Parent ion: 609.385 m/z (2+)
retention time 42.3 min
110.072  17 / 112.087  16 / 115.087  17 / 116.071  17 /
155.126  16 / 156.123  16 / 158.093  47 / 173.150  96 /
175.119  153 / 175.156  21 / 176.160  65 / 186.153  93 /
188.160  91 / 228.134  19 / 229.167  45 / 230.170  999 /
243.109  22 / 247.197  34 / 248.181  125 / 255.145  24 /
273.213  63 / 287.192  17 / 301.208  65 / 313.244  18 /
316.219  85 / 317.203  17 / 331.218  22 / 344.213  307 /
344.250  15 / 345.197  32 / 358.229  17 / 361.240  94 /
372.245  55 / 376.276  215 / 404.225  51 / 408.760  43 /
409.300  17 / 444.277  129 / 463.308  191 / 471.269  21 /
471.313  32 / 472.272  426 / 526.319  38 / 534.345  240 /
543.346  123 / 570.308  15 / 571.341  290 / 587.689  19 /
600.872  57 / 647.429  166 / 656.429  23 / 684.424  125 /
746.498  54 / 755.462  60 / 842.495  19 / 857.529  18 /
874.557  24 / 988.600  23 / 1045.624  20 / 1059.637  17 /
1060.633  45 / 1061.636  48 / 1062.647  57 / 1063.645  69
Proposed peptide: [TMT6plex]-NQVIASK[TMT6plex] (0.99)
Mods: a TMT 6/10/11-plex tag on the N-terminus and a TMT 6/10/11-plex tag on K7 | Formula: C48[13C]8H98N12[15N]2O15 | Calculated monoisotopic mass: 1216.7545 Da | Intensity explained: 66% | Bond coverage: 6 of 6 | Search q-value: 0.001 | Precursor neutral mass: 1216.755 Da
Fragment annotation:
228.134 int QV
230.170 intact tag
316.219 a1
344.213 b1
376.276 y1
444.277 a2
463.308 y2
472.272 b2
534.345 y3
543.346 a3
571.341 b3
600.872 prec-NH3(2+)
647.429 y4
656.429 a4
684.424 b4
746.498 y5
755.462 b5
842.495 b6
857.529 y6-NH3
874.557 y6

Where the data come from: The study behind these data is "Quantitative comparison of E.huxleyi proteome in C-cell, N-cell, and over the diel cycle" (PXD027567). The sample under study is from Emiliania huxleyi. The protease used was trypsin. Measured on Q Exactive HF (HCD).